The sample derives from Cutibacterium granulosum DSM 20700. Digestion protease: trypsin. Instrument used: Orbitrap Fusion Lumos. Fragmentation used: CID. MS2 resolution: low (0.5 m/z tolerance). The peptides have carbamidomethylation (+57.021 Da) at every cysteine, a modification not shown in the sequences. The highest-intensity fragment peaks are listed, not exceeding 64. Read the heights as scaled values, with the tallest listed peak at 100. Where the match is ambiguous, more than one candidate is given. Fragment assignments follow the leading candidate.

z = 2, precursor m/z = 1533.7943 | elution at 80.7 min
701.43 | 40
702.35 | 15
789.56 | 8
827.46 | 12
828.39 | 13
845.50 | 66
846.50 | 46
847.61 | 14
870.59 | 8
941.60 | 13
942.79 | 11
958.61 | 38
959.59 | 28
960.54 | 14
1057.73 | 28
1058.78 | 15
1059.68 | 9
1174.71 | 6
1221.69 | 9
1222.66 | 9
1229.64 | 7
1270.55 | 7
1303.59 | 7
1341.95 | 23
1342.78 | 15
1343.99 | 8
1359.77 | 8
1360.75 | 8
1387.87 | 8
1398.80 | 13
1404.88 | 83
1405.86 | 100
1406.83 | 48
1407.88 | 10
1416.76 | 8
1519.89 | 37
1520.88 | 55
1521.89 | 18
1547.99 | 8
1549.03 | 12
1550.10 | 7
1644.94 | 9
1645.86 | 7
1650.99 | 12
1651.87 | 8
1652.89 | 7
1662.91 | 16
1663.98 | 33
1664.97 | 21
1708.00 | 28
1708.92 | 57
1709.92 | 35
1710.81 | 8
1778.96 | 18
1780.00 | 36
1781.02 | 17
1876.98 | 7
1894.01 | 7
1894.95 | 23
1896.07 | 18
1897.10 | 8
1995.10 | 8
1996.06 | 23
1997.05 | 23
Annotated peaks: 701.43 (y7); 845.50 (y9); 958.61 (y10); 1057.73 (y11); 1404.88 (y14); 1519.89 (y15); 1650.99 (y16); 1708.00 (y17); 1778.96 (y18); 1894.01 (y19); 1995.10 (y20); 1303.59 (y26^2); 959.59 (b10); 1359.77 (b14); 1416.76 (b15); 1547.99 (b16); 1662.91 (b17); 827.46 (y9-H2O); 1387.87 (y14-NH3); 1876.98 (y19-NH3); 1398.80 (b15-H2O); 1644.94 (b17-H2O); 828.39 (b9-H2O or y9-NH3); 941.60 (b10-H2O or y10-NH3); 702.35 (y7 13C); 960.54 (b10 13C); 1058.78 (y11 13C); 1360.75 (b14 13C); 1645.86 (b17-H2O 13C); 1651.87 (y16 13C)
Top hit: TTTSAIIASILTDAGMDPSYVIGSPLATSGR
ID confidence: high
Other possibilities: none in contention
Calculated monoisotopic mass: 3065.5591 Da
Error: +4.9 ppm
Share of listed intensity explained: 44%
Cleavages seen: 13 of 30
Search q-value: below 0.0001
Protein: UDP-N-acetylmuramate--L-alanine ligase (murC, U1GH24)
Protein positions: 127-157
Organism: Cutibacterium granulosum
Precursor neutral mass: 3065.574 Da
Stretches of unproven order: T1-A5, I6-I10, P18-Y20, G23-S24, P25-R31